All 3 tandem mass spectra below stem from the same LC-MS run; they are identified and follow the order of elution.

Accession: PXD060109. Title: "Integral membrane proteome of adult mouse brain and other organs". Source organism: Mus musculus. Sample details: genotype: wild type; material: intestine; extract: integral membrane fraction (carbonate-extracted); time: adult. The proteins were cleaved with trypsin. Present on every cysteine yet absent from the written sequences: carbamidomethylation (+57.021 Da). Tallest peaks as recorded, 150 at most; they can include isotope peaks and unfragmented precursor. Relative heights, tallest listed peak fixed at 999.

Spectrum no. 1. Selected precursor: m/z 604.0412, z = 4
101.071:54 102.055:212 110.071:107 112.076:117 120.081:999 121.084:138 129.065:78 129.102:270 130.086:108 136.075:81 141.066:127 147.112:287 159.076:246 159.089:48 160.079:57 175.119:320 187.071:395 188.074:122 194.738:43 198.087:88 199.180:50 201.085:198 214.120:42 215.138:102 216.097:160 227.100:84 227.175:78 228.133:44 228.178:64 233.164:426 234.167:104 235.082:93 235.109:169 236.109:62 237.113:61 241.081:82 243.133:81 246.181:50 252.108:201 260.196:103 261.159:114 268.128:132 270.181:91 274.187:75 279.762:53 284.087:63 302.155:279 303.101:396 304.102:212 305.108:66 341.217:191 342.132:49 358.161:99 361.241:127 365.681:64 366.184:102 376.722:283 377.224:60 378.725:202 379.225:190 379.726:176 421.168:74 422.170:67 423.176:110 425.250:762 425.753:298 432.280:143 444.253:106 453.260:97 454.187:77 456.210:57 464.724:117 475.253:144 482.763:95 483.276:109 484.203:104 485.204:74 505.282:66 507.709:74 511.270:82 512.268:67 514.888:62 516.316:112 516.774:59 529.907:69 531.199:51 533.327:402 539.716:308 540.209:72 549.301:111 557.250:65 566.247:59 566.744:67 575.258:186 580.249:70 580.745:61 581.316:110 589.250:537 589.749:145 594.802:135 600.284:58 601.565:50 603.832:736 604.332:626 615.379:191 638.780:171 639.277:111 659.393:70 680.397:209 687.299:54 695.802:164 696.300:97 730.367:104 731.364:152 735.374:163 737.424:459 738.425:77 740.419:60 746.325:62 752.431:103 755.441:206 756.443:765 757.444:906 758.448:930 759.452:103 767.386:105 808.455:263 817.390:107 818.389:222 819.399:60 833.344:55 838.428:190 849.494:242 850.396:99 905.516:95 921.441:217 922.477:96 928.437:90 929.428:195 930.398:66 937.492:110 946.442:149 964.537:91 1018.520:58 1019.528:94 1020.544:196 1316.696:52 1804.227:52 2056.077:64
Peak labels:
102.055 → imm(E)
110.071 → imm(H)
120.081 → imm(F)
121.084 → imm(F) M+1
129.102 → y1-H2O
130.086 → y1-NH3
136.075 → imm(Y)
147.112 → y1
235.082 → b2-NH3
252.108 → b2
260.196 → y2
361.241 → y3
432.280 → y4
454.187 → b4-H2O
531.199 → b9-NH3++
533.327 → y5
539.716 → b9++
580.249 → b10-H2O++
589.250 → b10++
589.749 → b10++ M+1
600.284 → b5
638.780 → b11++
639.277 → b11++ M+1
680.397 → y6
687.299 → b12-NH3++
695.802 → b12++
696.300 → b12++ M+1
737.424 → y7
738.425 → y7 M+1
746.325 → b13++
808.455 → y8
Peptide: NHGYKM[Oxidation]ESDVVNTNAGFTATLK
How sure: 0.99
Chemical formula: C103H161N29O36S; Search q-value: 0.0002

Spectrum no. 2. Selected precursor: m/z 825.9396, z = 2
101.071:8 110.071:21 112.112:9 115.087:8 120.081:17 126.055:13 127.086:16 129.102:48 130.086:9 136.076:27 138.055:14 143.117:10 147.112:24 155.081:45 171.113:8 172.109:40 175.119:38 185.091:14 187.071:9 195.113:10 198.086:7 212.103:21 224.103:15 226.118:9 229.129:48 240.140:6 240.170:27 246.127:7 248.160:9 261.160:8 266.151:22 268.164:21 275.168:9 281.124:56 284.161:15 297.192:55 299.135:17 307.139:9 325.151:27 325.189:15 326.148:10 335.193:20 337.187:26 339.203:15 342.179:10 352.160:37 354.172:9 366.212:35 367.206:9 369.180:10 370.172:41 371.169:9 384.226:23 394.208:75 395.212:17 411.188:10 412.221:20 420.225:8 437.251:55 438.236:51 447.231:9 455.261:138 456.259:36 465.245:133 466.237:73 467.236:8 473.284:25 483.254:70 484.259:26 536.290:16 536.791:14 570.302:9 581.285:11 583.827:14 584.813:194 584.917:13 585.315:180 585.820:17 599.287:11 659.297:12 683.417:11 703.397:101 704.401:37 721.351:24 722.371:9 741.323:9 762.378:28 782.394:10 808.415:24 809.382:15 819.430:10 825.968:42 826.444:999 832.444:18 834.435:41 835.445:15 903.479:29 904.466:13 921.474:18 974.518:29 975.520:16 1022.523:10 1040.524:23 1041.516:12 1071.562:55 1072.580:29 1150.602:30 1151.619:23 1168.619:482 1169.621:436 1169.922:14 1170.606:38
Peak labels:
127.086 → int. GP-CO
129.102 → y1-H2O
130.086 → y1-NH3
143.117 → int. GI-CO
147.112 → y1
155.081 → int. GP
171.113 → int. GI
185.091 → int. PS
195.113 → int. PP
198.086 → b3-H2O
212.103 → int. GPG
248.160 → y2
266.151 → int. PPA
268.164 → int. PGI
299.135 → int. SGPG
325.189 → int. GPGI
335.193 → y3
337.187 → int. PPAA
342.179 → a5
352.160 → b5-H2O
369.180 → int. PAAE
370.172 → b5
455.261 → a6
465.245 → b6-H2O
483.254 → b6
484.259 → b6 M+1
536.290 → y11++
536.791 → y11++ M+1
584.813 → y12++
585.315 → y12++ M+1
585.820 → y12++ M+2
703.397 → y7
704.401 → y7 M+1
819.430 → b10
832.444 → y8
903.479 → y9
974.518 → y10
975.520 → y10 M+1
1071.562 → y11
1150.602 → y12-H2O
1168.619 → y12
1169.621 → y12 M+1
Peptide: ASGPGIPPAAEPSALSTK
How sure: 0.99
Chemical formula: C72H119N19O25; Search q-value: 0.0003

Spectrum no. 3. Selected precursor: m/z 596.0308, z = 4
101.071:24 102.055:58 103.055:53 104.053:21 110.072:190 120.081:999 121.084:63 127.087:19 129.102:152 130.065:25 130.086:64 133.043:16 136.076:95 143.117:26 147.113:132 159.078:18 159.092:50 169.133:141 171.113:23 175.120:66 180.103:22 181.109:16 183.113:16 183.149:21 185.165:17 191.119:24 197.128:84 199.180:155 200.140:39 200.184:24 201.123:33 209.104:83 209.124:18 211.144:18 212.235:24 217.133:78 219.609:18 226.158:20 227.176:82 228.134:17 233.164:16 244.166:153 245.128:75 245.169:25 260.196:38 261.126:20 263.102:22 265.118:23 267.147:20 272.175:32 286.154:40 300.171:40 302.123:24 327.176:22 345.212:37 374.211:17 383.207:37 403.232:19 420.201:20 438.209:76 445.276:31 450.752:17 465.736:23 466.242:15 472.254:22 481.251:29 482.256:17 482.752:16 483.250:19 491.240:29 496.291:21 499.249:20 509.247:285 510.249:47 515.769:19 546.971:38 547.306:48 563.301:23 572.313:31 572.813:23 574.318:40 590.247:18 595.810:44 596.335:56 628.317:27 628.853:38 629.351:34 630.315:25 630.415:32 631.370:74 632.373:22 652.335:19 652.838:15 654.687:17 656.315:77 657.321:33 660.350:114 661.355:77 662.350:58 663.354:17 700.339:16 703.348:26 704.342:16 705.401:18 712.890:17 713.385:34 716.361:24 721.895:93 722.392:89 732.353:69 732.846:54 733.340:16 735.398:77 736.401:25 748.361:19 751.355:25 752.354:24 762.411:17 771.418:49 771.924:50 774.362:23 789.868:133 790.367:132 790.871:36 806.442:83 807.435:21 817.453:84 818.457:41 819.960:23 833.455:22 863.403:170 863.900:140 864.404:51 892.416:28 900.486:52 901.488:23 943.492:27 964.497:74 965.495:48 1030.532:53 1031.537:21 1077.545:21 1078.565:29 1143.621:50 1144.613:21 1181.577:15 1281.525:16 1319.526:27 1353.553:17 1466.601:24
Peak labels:
101.071 → imm(Q)
102.055 → imm(E)
104.053 → imm(M)
110.072 → imm(H)
120.081 → imm(F)
121.084 → imm(F) M+1
129.102 → y1-H2O
130.086 → y1-NH3
133.043 → imm(C(cam))
147.113 → y1
181.109 → a2
200.140 → int. NI-CO
209.104 → b2
219.609 → b4++
228.134 → int. NI
260.196 → y2
263.102 → int. FD
420.201 → b4-H2O
438.209 → b4
445.276 → y4
481.251 → a5
482.256 → a5 M+1
491.240 → b5-H2O
509.247 → b5
510.249 → b5 M+1
574.318 → y5
628.317 → a6
652.335 → y11++
652.838 → y11++ M+1
656.315 → b6
657.321 → b6 M+1
732.353 → y12++
774.362 → b13++
789.868 → y13++
790.367 → y13++ M+1
790.871 → y13++ M+2
863.403 → y14++
863.900 → y14++ M+1
864.404 → y14++ M+2
Peptide: HATQAFFDCLRAEMEEANIK
How sure: 0.99
Chemical formula: C102H157N29O33S2; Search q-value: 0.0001